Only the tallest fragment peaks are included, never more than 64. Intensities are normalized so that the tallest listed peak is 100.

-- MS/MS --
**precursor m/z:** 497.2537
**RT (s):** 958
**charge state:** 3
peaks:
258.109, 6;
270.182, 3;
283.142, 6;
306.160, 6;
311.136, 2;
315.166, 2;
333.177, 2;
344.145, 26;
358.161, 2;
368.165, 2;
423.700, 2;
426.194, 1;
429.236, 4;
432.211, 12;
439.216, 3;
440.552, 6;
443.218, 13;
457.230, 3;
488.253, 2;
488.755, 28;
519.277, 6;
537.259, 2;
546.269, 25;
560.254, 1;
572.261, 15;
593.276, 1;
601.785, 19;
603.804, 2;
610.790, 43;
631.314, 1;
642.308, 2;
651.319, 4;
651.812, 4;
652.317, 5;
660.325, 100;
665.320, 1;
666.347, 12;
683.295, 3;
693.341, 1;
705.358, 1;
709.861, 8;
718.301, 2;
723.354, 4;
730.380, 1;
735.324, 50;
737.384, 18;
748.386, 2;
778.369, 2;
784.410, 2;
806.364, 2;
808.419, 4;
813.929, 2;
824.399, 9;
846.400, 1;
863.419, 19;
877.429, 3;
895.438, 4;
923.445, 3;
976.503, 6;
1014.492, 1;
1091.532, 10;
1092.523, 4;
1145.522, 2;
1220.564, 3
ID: AVVEDLKYEHMR 0.99
Mods: none
Precursor error: -0.2 ppm
Bonds covered: 10 of 11
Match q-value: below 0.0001
Stretches of unproven order: M11-R12
Ion assignments:
m/z 306.160: y2
m/z 443.218: y3
m/z 572.261: y4
m/z 735.324: y5
m/z 368.165: y5++
m/z 863.419: y6
m/z 432.211: y6++
m/z 976.503: y7
m/z 488.755: y7++
m/z 1091.532: y8
m/z 546.269: y8++
m/z 1220.564: y9
m/z 610.790: y9++
m/z 660.325: y10++
m/z 440.552: y10+++
m/z 709.861: y11++
m/z 270.182: b3
m/z 426.194: y3-NH3
m/z 718.301: y5-NH3
m/z 846.400: y6-NH3
m/z 423.700: y6-NH3++
m/z 537.259: y8-H2O++
m/z 601.785: y9-H2O++
m/z 651.319: y10-H2O++
m/z 651.812: y10-NH3++
m/z 344.145: int. VED
m/z 358.161: int. EDL
m/z 457.230: int. VEDL
m/z 652.317: y10-NH3++ M+1

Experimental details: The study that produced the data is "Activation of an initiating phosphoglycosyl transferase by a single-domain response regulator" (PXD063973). The sample derives from Myxococcus xanthus DK 1622. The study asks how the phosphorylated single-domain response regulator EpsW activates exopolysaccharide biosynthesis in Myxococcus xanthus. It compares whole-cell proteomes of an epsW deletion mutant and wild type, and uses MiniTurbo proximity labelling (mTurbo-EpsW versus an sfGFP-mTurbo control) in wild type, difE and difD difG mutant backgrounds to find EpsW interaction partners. Recorded for this sample: strain: DK1622 background; material: cells. Peptides were produced with trypsin as the protease. Acquired on Orbitrap Exploris 480 with HCD.